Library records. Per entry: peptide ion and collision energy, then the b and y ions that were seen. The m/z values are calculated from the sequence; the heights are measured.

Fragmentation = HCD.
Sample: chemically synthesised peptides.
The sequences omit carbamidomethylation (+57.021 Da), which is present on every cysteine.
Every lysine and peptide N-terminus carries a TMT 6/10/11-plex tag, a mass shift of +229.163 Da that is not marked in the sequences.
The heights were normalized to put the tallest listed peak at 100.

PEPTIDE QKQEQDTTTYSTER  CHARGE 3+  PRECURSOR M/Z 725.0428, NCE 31
(175.119,44) = y1;(304.162,3) = y2;(405.209,2) = y3;(422.276,9) = b3²⁺;(486.798,40) = b4²⁺;(492.241,6) = y4;(550.827,24) = b5²⁺;(608.340,100) = b6²⁺
(655.305,6) = y5;(658.864,15) = b7²⁺;(709.388,15) = b8²⁺;(756.352,9) = y6;(759.912,20) = b9²⁺;(841.443,14) = b10²⁺;(857.400,11) = y7;(884.960,11) = b11²⁺
(908.450,20) = y13²⁺;(935.483,5) = b12²⁺;(958.448,50) = y8;(1000.005,38) = b13²⁺;(1073.475,15) = y9;(1201.533,14) = y10;(1330.576,6) = y11;(1458.634,3) = y12

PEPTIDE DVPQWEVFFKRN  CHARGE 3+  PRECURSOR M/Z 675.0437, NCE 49
(289.162,2) = y2;(345.197,100) = b1;(444.266,53) = b2;(541.318,5) = b3;(793.488,1) = y4;(855.456,2) = b5;(984.499,3) = b6;(1039.625,1) = y6

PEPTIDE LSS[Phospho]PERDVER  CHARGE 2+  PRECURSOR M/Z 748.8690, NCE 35
(175.119,100) = y1;(343.254,48) = b1;(403.230,72) = y3;(430.286,27) = b2;(450.730,8) = y7²⁺;(518.257,20) = y4;(661.813,8) = b9²⁺;(674.358,14) = y5
(900.453,24) = y7

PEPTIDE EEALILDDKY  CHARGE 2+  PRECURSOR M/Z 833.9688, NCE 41
(359.213,35) = b1;(488.255,72) = b2;(539.339,60) = y2;(559.292,100) = b3;(654.366,27) = y3;(672.377,92) = b4;(743.432,2) = b9²⁺;(769.393,13) = y4
(785.461,35) = b5;(882.477,15) = y5;(898.545,7) = b6;(995.561,9) = y6;(1013.572,11) = b7;(1108.645,4) = y7;(1128.599,10) = b8;(1179.682,3) = y8
(1308.725,2) = y9

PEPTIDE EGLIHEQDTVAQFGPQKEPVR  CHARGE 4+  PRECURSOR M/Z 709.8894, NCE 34
(175.119,9) = y1;(359.213,3) = b1;(371.240,15) = y3;(390.234,50) = b5²⁺;(416.234,3) = b2;(454.756,54) = b6²⁺;(518.785,26) = b7²⁺;(529.318,45) = b3
(541.830,9) = y7²⁺;(570.340,17) = y8²⁺;(576.298,46) = b8²⁺;(626.822,19) = b9²⁺;(642.402,100) = b4;(643.875,20) = y9²⁺;(676.356,6) = b10²⁺;(707.904,27) = y10²⁺
(711.875,15) = b11²⁺;(732.385,26) = y17³⁺;(743.422,81) = y11²⁺;(775.904,8) = b12²⁺;(779.461,19) = b5;(792.957,30) = y12²⁺;(826.782,2) = y20³⁺;(843.480,48) = y13²⁺
(877.949,2) = b14²⁺;(900.994,51) = y14²⁺;(908.504,6) = b6;(965.023,49) = y15²⁺;(1029.545,36) = y16²⁺;(1082.652,3) = y7;(1098.074,6) = y17²⁺;(1139.673,9) = y8
(1286.742,8) = y9;(1485.838,2) = y11

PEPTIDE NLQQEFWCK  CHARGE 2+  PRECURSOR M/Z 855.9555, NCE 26
(344.213,84) = b1;(376.276,61) = y1;(457.297,91) = b2;(536.306,73) = y2;(585.356,81) = b3;(713.414,39) = b4;(722.386,80) = y3;(842.457,100) = b5
(869.454,84) = y4;(989.525,60) = b6;(998.497,50) = y5;(1126.555,71) = y6;(1175.605,52) = b7;(1254.614,70) = y7;(1335.635,34) = b8;(1367.698,45) = y8

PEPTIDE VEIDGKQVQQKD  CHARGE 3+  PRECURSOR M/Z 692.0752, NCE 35
(329.239,21) = b1;(458.281,21) = b2;(491.303,14) = y2;(550.839,7) = b6²⁺;(614.869,21) = b7²⁺;(619.361,14) = y3;(664.403,14) = b8²⁺;(686.392,100) = b4
(694.917,86) = y8²⁺;(728.432,14) = b9²⁺;(747.420,14) = y4;(792.461,7) = b10²⁺;(808.972,14) = y10²⁺;(846.488,7) = y5;(873.494,14) = y11²⁺

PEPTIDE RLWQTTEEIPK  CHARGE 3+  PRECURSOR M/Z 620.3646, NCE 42
(193.639,4) = b1²⁺;(237.168,10) = y2²⁺;(250.181,1) = b2²⁺;(343.221,2) = b3²⁺;(376.276,33) = y1;(386.271,6) = b1;(407.250,6) = b4²⁺;(457.774,5) = b5²⁺
(473.328,100) = y2;(499.355,1) = b2;(508.298,6) = b6²⁺;(572.819,23) = b7²⁺;(586.413,5) = y3;(637.341,19) = b8²⁺;(685.435,4) = b3;(715.455,3) = y4
(813.493,3) = b4;(844.498,3) = y5;(1144.631,5) = b7;(1273.674,9) = b8

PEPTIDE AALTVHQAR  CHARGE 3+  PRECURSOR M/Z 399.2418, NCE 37
(175.119,49) = y1;(246.156,23) = y2;(256.140,46) = y4²⁺;(301.207,30) = b1;(305.675,3) = y5²⁺;(372.244,100) = b2;(374.215,58) = y3;(485.328,84) = b3
(511.274,75) = y4;(586.376,61) = b4;(610.342,16) = y5;(685.445,8) = b5;(711.390,11) = y6;(824.474,2) = y7;(895.511,2) = y8